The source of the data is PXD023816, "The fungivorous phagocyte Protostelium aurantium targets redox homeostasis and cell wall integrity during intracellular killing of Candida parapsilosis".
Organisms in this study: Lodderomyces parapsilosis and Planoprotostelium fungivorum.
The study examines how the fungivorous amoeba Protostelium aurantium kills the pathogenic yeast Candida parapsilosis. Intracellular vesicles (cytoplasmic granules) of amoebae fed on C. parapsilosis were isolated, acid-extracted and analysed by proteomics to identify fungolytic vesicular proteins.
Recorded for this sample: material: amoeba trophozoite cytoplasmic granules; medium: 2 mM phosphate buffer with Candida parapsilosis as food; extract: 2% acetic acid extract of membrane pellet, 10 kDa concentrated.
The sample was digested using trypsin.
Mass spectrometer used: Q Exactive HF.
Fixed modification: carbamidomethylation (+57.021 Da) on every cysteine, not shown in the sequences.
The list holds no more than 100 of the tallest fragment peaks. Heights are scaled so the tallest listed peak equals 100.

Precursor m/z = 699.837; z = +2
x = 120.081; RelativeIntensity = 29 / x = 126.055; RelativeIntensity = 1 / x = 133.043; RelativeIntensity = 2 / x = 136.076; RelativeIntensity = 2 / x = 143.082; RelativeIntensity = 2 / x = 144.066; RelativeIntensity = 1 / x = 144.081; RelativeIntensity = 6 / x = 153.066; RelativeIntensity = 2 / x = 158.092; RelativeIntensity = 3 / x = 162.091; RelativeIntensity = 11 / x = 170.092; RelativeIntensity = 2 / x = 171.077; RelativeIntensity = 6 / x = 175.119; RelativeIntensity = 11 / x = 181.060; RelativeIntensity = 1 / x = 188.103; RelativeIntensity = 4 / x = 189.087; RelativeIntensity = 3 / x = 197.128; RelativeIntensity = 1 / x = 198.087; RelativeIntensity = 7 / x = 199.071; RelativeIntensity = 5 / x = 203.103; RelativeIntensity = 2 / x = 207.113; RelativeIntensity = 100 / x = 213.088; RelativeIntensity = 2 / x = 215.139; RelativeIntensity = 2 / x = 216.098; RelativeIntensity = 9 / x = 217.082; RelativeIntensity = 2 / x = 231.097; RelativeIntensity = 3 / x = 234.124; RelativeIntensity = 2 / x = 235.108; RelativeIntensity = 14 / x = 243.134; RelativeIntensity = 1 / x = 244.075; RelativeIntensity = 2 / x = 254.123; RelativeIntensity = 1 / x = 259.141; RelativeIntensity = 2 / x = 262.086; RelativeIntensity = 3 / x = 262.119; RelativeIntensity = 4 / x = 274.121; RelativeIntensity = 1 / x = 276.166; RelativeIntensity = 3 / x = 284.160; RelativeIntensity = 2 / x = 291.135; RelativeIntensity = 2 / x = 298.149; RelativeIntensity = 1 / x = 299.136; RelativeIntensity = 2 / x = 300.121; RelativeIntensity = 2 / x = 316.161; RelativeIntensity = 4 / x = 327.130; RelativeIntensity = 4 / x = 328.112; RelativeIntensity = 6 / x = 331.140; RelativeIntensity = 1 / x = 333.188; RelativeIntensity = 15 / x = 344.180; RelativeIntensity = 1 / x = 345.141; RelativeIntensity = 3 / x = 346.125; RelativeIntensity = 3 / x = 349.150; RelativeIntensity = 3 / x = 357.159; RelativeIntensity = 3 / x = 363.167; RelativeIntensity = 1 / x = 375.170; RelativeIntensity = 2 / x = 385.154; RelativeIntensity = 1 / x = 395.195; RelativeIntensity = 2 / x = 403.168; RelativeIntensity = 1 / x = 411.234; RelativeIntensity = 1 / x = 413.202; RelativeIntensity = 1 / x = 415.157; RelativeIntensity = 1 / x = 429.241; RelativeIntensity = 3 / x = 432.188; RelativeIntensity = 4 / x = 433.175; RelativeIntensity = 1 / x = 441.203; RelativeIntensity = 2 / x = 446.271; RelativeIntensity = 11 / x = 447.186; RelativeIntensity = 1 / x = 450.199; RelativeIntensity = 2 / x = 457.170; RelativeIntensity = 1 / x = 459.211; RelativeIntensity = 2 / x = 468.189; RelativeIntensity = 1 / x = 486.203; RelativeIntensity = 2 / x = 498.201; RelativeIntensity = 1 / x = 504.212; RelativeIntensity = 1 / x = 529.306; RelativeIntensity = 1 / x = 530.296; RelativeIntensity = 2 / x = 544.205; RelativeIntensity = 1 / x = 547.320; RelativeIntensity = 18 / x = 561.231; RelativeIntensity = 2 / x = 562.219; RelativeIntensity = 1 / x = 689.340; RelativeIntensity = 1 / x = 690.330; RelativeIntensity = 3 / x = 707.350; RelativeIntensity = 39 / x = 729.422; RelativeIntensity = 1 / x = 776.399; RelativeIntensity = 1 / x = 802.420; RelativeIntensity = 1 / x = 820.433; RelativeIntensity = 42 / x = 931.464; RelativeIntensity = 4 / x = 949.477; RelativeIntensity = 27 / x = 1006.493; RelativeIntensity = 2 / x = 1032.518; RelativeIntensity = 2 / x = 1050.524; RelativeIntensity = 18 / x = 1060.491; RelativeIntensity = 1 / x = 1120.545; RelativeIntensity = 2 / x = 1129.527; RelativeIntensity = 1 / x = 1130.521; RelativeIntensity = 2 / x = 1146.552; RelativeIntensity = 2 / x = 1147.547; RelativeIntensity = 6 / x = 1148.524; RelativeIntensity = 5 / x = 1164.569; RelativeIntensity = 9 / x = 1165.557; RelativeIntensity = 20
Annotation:
175.119  y(1)
276.166  y(2)
333.188  y(3)
446.271  y(4)
547.320  y(5)
707.350  y(6)
820.433  y(7)
949.477  y(8)
1050.524  y(9)
1164.569  y(10)
235.108  b(2)
349.150  b(3)
450.199  b(4)
158.092  y(1)-NH3
259.141  y(2)-NH3
316.161  y(3)-NH3
429.241  y(4)-NH3
529.306  y(5)-H2O
530.296  y(5)-NH3
689.340  y(6)-H2O
690.330  y(6)-NH3
802.420  y(7)-H2O
931.464  y(8)-H2O
1032.518  y(9)-H2O
1146.552  y(10)-H2O
1147.547  y(10)-NH3
331.140  b(3)-H2O
432.188  b(4)-H2O
433.175  b(4)-NH3
561.231  b(5)-H2O
562.219  b(5)-NH3
207.113  a(2)
188.103  int. NT-CO
197.128  int. TL-H2O
198.087  int. NT-H2O
203.103  int. TE-CO
213.088  int. TE-H2O
215.139  int. TL
216.098  int. NT
231.097  int. TE
234.124  int. FN-CO
243.134  int. EL
244.075  int. CT-H2O
262.086  int. CT
262.119  int. FN
274.121  int. LC
327.130  int. NTE-H2O
344.180  int. TEL
345.141  int. NTE
357.159  int. LCT-H2O
363.167  int. FNT
375.170  int. LCT
504.212  int. TELC
120.081  Imm-F
133.043  Imm-C(cam)
Proposed sequence: SFNTELCTLGTR
Conf.: confident
Mods: only the fixed ones; Molecular formula: C58H95N17O21S; Calculated mass: 1397.6609 Da; Share of listed intensity explained: 79%; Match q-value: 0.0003; Organism: Planoprotostelium fungivorum; Measured neutral mass: 1397.659 Da; Residues whose order the peaks leave open: S1-F2